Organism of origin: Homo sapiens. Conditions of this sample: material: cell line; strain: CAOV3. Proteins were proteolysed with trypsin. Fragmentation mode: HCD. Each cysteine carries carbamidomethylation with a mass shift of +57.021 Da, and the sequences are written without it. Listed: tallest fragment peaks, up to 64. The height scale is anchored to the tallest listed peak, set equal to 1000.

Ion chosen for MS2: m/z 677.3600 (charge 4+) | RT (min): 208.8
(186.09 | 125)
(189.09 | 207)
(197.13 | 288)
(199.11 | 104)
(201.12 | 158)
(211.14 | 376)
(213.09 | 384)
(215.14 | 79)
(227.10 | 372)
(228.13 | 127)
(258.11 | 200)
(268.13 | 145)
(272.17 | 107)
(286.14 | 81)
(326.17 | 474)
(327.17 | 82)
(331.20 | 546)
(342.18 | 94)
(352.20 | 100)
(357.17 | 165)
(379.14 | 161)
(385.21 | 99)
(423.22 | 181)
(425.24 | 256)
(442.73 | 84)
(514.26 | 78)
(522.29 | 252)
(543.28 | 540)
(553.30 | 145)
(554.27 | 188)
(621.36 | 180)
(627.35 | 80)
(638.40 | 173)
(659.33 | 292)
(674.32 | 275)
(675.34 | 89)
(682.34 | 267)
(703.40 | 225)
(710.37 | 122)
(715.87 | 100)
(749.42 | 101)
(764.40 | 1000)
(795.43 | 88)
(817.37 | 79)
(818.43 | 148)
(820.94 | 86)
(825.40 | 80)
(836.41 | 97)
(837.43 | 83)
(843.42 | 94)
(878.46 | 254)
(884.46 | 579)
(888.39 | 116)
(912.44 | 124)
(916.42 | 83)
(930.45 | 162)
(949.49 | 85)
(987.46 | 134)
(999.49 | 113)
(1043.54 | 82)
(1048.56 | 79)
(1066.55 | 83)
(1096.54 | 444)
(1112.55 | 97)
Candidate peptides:
1) STPVPEVVQELPLTSPVDDFRQPR [99%]
Modified residues: none
Formula: C120H192N32O39
Precursor error: +3.1 ppm
Bonds covered: 13 of 23
Protein match: Occludin (OCLN, Q16625)
Position in protein: 344-367
Order not shown by the fragments: S1-T2, P5-E6, Q9-E10, T14-D18, F20-Q22, P23-R24
Peak assignments: b2 189.09, b3-H2O 268.13, y2 272.17, b3 286.14, int VPE 326.17, y5++ 352.20, int VQE 357.17, b4 385.21, int PVPE 423.22, int VPEV 425.24, int PVPEV 522.29, int PEVVQ 553.30, int PVPEVV 621.36, y11++ 659.33, int PEVVQE 682.34, y5 703.40, b7 710.37, y12++ 715.87, y13++ 764.40, y6 818.43, y14++ 820.94, y7-NH3 916.42, y16++ 949.49, y18++ 1048.56, b10 1066.55, y9-NH3 1112.55
Looks chimeric with: ANASICFAVPDPLMPDPSK, 3+, precursor 677.33. Ions: b2 186.09, y3 331.20, y5 543.28, y6 674.32, y8 884.46, y10 1096.54